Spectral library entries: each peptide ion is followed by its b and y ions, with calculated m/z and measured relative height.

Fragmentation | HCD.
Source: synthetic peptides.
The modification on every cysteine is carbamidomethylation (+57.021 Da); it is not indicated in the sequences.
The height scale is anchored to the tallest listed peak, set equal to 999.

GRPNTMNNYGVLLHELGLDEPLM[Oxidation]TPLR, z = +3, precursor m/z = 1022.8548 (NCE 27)
• 784.394=500 b14^2
• 818.922=333 y14^2
• 843.476=333 y7
• 848.915=999 b15^2
• 905.457=500 b16^2
• 933.968=333 b17^2
• 972.518=333 y8
• 990.510=333 b18^2
• 1048.023=333 b19^2
• 1087.545=333 y9
• 1112.544=333 b20^2
• 1200.629=166 y10
• 1204.553=166 b11
• 1257.651=500 y11
• 1370.735=333 y12
• 1430.721=333 b13
• 1499.777=166 y13

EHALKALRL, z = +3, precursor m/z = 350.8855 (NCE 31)
• 132.102=70 y1
• 267.109=579 b2
• 288.203=260 y2
• 300.713=30 y5^2
• 325.685=40 b6^2
• 338.146=569 b3
• 401.287=320 y3
• 451.230=140 b4
• 472.324=999 y4
• 600.419=190 y5
• 713.503=20 y6

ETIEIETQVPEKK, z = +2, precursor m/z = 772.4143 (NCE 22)
• 147.113=110 y1
• 231.098=100 b2
• 275.208=230 y2
• 344.182=90 b3
• 404.250=20 y3
• 473.224=310 b4
• 501.303=999 y4
• 536.306=50 y9^2
• 586.308=150 b5
• 600.372=170 y5
• 600.827=130 y10^2
• 657.369=400 y11^2
• 707.893=120 y12^2
• 715.351=100 b6
• 728.430=90 y6
• 816.399=40 b7
• 829.478=270 y7
• 944.457=90 b8
• 958.520=430 y8
• 1043.526=270 b9
• 1071.604=260 y9
• 1200.647=190 y10
• 1269.621=30 b11
• 1313.731=40 y11
• 1397.716=10 b12

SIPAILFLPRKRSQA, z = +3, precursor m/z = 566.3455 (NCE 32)
• 201.123=60 b2
• 478.293=20 y8^2
• 551.828=120 y9^2
• 608.370=300 y10^2
• 664.912=539 y11^2
• 700.430=490 y12^2
• 748.957=999 y13^2

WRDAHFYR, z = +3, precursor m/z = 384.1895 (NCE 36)
• 175.119=549 y1
• 311.658=220 y4^2
• 333.659=30 b5^2
• 338.182=460 y2
• 343.188=130 b2
• 347.177=20 y5^2
• 458.215=739 b3
• 482.741=20 y7^2
• 485.251=999 y3
• 529.252=220 b4
• 622.310=90 y4
• 666.311=80 b5
• 693.347=40 y5
• 808.374=20 y6

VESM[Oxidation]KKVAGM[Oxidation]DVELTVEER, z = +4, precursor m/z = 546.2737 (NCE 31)
• 175.119=210 y1
• 229.118=340 b2
• 266.640=120 y4^2
• 304.162=400 y2
• 316.150=40 b3
• 317.164=60 y5^2
• 403.527=180 b11^3
• 409.726=20 b7^2
• 433.204=879 y3
• 463.186=20 b4
• 517.258=30 b14^3
• 531.271=30 y14^3
• 532.273=849 y4
• 547.273=270 b10^2
• 550.941=30 b15^3
• 591.281=40 b5
• 604.786=889 b11^2
• 633.320=999 y5
• 647.303=30 y11^2
• 654.320=230 b12^2
• 718.842=619 b13^2
• 746.404=430 y6
• 775.384=120 b14^2
• 818.444=70 b7
• 825.907=40 b15^2
• 875.447=360 y7
• 974.515=40 y8
• 1208.565=40 b11

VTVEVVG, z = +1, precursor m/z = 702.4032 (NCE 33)
• 175.108=70 y2
• 201.123=380 b2
• 274.176=30 y3
• 300.192=130 b3
• 403.219=20 y4
• 429.234=999 b4
• 528.303=320 b5
• 627.371=20 b6

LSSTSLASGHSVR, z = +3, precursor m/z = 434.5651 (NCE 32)
• 175.119=90 y1
• 201.123=250 b2
• 249.643=40 y4^2
• 274.187=30 y2
• 278.154=30 y5^2
• 321.670=110 y6^2
• 357.188=180 y7^2
• 361.219=150 y3
• 389.203=20 b4
• 413.730=110 y8^2
• 457.246=160 y9^2
• 476.235=10 b5
• 498.278=100 y4
• 507.770=100 y10^2
• 551.286=80 y11^2
• 555.300=280 y5
• 594.802=80 y12^2
• 642.332=749 y6
• 713.369=999 y7
• 826.453=260 y8
• 913.485=310 y9
• 1014.533=40 y10

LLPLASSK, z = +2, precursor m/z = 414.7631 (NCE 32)
• 147.113=70 y1
• 227.175=150 b2
• 234.145=70 y2
• 301.679=699 y6^2
• 321.177=180 y3
• 392.214=440 y4
• 505.298=290 y5
• 602.351=999 y6
• 715.435=20 y7

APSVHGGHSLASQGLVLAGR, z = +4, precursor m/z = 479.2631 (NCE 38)
• 169.097=90 b2
• 175.119=410 y1
• 208.634=20 y4^2
• 232.140=140 y2
• 256.129=70 b3
• 303.178=589 y3
• 355.198=40 b4
• 372.183=50 b8^2
• 415.699=210 b9^2
• 416.262=999 y4
• 467.241=10 b15^3
• 472.241=240 b10^2
• 492.257=60 b5
• 507.759=210 b11^2
• 515.330=629 y5
• 549.278=20 b6
• 551.275=90 b12^2
• 606.299=80 b7
• 615.305=50 b13^2
• 628.414=20 y6
• 643.815=190 b14^2
• 685.436=70 y7
• 743.358=70 b8
• 830.390=60 b9
• 943.474=70 b10
• 1014.512=60 b11
• 1101.544=20 b12

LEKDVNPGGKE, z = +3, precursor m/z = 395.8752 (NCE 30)
• 148.060=90 y1
• 244.129=679 y5^2
• 276.155=80 y2
• 333.177=140 y3
• 350.187=20 b6^2
• 371.229=20 b3
• 390.198=380 y4
• 472.246=100 y9^2
• 486.256=170 b4
• 487.251=999 y5
• 536.767=30 y10^2
• 585.324=180 b5
• 601.294=50 y6
• 699.367=40 b6
• 700.362=30 y7
• 815.389=50 y8